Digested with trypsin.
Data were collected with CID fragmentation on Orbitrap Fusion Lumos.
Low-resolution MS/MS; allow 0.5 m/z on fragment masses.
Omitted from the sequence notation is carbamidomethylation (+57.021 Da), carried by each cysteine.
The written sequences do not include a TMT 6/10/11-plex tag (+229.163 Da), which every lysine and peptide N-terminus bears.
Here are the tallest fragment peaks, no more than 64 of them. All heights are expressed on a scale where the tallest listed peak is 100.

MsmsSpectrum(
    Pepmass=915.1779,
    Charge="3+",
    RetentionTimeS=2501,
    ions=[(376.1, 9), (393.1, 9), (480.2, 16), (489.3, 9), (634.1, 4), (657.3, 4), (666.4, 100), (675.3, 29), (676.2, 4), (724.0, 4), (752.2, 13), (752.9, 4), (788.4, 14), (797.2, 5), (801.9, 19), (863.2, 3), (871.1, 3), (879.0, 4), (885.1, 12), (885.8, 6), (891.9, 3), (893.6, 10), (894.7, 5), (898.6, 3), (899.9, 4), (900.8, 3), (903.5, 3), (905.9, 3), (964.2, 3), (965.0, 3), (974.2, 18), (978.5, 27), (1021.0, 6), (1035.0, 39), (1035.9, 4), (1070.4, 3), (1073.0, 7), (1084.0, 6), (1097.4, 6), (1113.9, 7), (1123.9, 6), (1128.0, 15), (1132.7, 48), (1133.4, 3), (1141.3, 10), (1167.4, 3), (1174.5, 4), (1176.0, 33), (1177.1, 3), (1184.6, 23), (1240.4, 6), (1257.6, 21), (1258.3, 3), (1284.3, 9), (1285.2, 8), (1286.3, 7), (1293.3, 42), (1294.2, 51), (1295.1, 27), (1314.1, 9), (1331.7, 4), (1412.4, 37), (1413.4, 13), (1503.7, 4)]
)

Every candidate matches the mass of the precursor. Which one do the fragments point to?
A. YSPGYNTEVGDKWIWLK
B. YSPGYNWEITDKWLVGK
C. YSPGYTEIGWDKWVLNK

Candidate A, YSPGYNTEVGDKWIWLK. Matching b and y ions: 26 for A, 11 for B and 12 for C.

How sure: firm, 99%
Explained peaks: 376.1 is y1, 489.3 is y2, 675.3 is y3, 788.4 is y4, 1331.7 is y6, 666.4 is y6²⁺, 724.0 is y7²⁺, 1503.7 is y8, 752.2 is y8²⁺, 801.9 is y9²⁺, 974.2 is y12²⁺, 1084.0 is y14²⁺, 1132.7 is y15²⁺, 1176.0 is y16²⁺, 393.1 is b1, 480.2 is b2, 634.1 is b4, 797.2 is b5, 1141.3 is b8, 1240.4 is b9, 1412.4 is b11, 885.1 is b12²⁺, 978.5 is b13²⁺, 1035.0 is b14²⁺, 1128.0 is b15²⁺, 1184.6 is b16²⁺, 657.3 is y3-H2O, 965.0 is y12-H2O²⁺, 676.2 is y3 M+1, 1413.4 is b11 M+1